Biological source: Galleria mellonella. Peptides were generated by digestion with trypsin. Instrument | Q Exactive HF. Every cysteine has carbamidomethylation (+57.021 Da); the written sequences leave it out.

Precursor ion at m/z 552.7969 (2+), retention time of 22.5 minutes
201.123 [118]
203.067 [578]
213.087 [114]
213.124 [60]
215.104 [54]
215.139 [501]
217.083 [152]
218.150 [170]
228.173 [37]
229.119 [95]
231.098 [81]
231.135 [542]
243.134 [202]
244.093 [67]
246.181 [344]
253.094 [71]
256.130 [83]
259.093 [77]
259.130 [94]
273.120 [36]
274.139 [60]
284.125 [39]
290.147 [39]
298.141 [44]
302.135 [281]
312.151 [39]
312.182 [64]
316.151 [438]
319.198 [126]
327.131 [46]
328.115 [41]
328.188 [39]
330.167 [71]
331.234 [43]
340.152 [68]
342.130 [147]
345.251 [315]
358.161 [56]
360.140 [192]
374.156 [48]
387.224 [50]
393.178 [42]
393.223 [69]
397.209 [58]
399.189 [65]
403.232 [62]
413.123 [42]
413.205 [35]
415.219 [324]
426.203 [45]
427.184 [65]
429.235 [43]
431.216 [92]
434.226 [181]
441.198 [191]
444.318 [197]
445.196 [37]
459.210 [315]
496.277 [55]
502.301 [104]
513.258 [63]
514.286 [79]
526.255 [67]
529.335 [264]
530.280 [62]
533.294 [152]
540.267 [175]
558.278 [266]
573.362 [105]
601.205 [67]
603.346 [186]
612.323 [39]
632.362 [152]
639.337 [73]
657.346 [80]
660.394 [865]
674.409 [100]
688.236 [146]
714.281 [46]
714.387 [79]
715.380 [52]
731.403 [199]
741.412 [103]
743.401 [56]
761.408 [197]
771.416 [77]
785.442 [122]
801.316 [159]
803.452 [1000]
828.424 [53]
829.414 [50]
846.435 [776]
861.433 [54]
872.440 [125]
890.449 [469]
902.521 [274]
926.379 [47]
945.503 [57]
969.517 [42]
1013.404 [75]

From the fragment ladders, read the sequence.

The precursor is at m/z 552.7969, its charge is 2+, and its neutral mass is 1103.579 Da.

For the y series, read from the C-terminus and start from water plus a proton (19.018):
y2 246.181: +227.163 = possibly K + V (order not shown)
y3 345.251: +99.070 = V
y4 444.318: +99.067 = V
y5 573.362: +129.044 = E
y6 660.394: +87.032 = S
y7 803.452: +143.058 = E(+14.02)
y8 902.521: +99.069 = V
Final y -> MH+: 202.07 = possibly A + M, or D + S (order not shown)

b ladder (N-terminus first), start = proton (1.007):
b2 203.067: +202.060 = possibly A + M, or D + S (order not shown)
b3 302.135: +99.068 = V
b4 445.196: +143.061 = E(+14.02)

Partial sequence: <gap 202.060>VE[Methyl]SEVV<gap 227.163>.

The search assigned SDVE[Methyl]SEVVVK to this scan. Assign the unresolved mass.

The gap of 202.060 is SD, calculated 202.059.
The gap of 227.163 is VK, calculated 227.163.
Whole peptide: calculated 1103.571 Da, measured 1103.579.

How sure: strong
Fragment matches:
| m/z | ion |
|---|---|
| 203.07 | b2 |
| 228.17 | y2-H2O |
| 246.18 | y2 |
| 274.14 | a3 |
| 284.13 | b3-H2O |
| 298.14 | SEV-H2O internal |
| 302.14 | b3 |
| 316.15 | SEV internal |
| 328.19 | EVV internal |
| 330.17 | VE[Methyl]S internal |
| 340.15 | DVE[Methyl]-H2O internal |
| 342.13 | E[Methyl]SE-H2O internal |
| 345.25 | y3 |
| 358.16 | DVE[Methyl] internal |
| 360.14 | E[Methyl]SE internal |
| 393.22 | y7-H2O++ |
| 415.22 | SEVV internal |
| 427.18 | b4-H2O |
| 444.32 | y4 |
| 445.20 | b4 |
| 459.21 | VE[Methyl]SE internal |
| 573.36 | y5 |
| 660.39 | y6 |
| 785.44 | y7-H2O |
| 803.45 | y7 |
| 902.52 | y8 |